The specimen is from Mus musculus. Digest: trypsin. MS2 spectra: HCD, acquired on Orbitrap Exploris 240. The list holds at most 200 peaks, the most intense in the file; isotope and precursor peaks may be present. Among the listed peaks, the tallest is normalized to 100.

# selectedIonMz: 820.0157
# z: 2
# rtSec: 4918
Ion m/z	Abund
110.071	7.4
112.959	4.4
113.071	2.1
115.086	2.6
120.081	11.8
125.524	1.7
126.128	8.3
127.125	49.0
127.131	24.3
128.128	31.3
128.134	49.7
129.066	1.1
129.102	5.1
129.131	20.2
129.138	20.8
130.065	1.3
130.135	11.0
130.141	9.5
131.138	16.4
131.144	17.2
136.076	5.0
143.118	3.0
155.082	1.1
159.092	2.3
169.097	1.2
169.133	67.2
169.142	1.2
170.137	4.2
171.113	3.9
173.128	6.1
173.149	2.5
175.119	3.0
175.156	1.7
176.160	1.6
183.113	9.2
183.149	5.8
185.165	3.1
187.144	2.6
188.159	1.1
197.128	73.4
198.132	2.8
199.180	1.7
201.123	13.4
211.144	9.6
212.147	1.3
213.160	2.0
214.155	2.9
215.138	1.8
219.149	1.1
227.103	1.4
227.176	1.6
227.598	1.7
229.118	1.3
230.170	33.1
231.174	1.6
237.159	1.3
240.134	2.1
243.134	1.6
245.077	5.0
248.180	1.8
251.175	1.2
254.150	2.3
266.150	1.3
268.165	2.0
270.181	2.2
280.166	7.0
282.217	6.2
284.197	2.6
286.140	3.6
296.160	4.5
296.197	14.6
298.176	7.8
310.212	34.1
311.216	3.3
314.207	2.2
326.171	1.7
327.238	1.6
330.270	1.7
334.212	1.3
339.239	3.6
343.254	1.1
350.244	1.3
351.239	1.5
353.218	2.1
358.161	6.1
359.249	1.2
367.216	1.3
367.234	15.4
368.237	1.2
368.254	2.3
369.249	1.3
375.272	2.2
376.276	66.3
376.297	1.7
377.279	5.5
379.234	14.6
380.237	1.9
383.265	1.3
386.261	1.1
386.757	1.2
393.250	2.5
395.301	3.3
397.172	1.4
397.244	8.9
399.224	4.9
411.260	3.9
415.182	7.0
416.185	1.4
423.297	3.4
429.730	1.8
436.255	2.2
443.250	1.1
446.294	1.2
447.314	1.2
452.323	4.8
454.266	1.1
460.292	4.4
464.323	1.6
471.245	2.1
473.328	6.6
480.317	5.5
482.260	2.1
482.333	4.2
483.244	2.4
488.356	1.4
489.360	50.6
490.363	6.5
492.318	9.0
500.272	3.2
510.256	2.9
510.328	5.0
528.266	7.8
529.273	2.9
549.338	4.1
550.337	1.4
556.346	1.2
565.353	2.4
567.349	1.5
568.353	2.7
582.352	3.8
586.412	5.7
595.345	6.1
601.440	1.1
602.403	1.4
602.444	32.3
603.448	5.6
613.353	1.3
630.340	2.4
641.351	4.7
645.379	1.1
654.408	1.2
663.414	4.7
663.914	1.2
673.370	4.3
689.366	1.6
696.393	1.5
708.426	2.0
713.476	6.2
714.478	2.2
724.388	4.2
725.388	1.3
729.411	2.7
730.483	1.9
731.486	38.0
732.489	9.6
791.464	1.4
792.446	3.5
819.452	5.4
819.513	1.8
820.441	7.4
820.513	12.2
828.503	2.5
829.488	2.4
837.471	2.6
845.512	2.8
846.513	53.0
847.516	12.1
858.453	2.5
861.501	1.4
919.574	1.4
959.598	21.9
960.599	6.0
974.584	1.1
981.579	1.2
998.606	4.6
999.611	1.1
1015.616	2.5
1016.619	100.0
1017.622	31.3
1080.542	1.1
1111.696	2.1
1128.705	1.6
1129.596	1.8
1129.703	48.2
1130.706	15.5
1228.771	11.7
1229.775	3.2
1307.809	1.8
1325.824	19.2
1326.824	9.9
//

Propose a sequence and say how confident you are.
1. ISLPVIGLDELLK(tmt) (confidence 99%)

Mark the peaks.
[(126.128, "reporter"), (127.125, "reporter"), (127.131, "reporter"), (128.128, "reporter"), (128.134, "reporter"), (129.131, "reporter"), (129.138, "reporter"), (130.135, "reporter"), (130.141, "reporter"), (131.138, "reporter"), (131.144, "reporter"), (143.118, "int IG-CO"), (169.133, "int PV-CO"), (170.137, "int PV-CO M+1"), (171.113, "int IG"), (173.128, "a2"), (183.113, "b2-H2O"), (183.149, "int LP-CO"), (185.165, "int VI-CO"), (197.128, "int PV"), (198.132, "int PV M+1"), (199.180, "int LL-CO"), (201.123, "b2"), (211.144, "int LP"), (212.147, "int LP M+1"), (213.160, "int VI"), (215.138, "int EL-CO"), (227.176, "int LL"), (229.118, "int LD"), (230.170, "cleaved tag"), (231.174, "cleaved tag M+1"), (243.134, "int EL"), (245.077, "int DE"), (270.181, "int VIG"), (280.166, "int SLP-H2O"), (284.197, "int IGL"), (286.140, "int GLD"), (296.197, "b3-H2O"), (298.176, "int SLP"), (310.212, "int LPV"), (311.216, "int LPV M+1"), (314.207, "b3"), (358.161, "int LDE"), (359.249, "y1-NH3"), (367.234, "int PVIG"), (368.237, "int PVIG M+1"), (376.276, "y1"), (377.279, "y1 M+1"), (383.265, "a4"), (393.250, "b4-H2O"), (397.244, "int SLPV"), (399.224, "int IGLD"), (411.260, "b4"), (415.182, "int GLDE"), (416.185, "int GLDE M+1"), (423.297, "int LPVI"), (471.245, "int LDEL"), (480.317, "int PVIGL"), (482.333, "a5"), (489.360, "y2"), (490.363, "y2 M+1"), (492.318, "b5-H2O"), (510.328, "b5"), (556.346, "y8-H2O 2+"), (565.353, "y8 2+"), (595.345, "int PVIGLD"), (602.444, "y3"), (603.448, "y3 M+1"), (654.408, "y10-H2O 2+"), (663.414, "y10 2+"), (663.914, "y10 2+ M+1"), (713.476, "y4-H2O"), (714.478, "y4-H2O M+1"), (731.486, "y4"), (732.489, "y4 M+1"), (828.503, "y5-H2O"), (829.488, "y5-NH3"), (846.513, "y5"), (847.516, "y5 M+1"), (959.598, "y6"), (960.599, "y6 M+1"), (998.606, "y7-H2O"), (999.611, "y7-H2O M+1"), (1016.619, "y7"), (1017.622, "y7 M+1"), (1111.696, "y8-H2O"), (1129.703, "y8"), (1130.706, "y8 M+1"), (1228.771, "y9"), (1229.775, "y9 M+1"), (1307.809, "y10-H2O"), (1325.824, "y10"), (1326.824, "y10 M+1")]

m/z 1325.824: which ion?
Peak m/z 1325.824 -> y10: the last 10 residues (PVIGLDELLK), charge 1+.

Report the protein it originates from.
Sarcoplasmic/endoplasmic reticulum calcium ATPase 1 (Atp2a1, Q8R429), residues 973 to 985.

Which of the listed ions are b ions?
b2, b3, b4 and b5.

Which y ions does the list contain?
y1, y2, y3, y4, y5, y6, y7, y8, y9 and y10.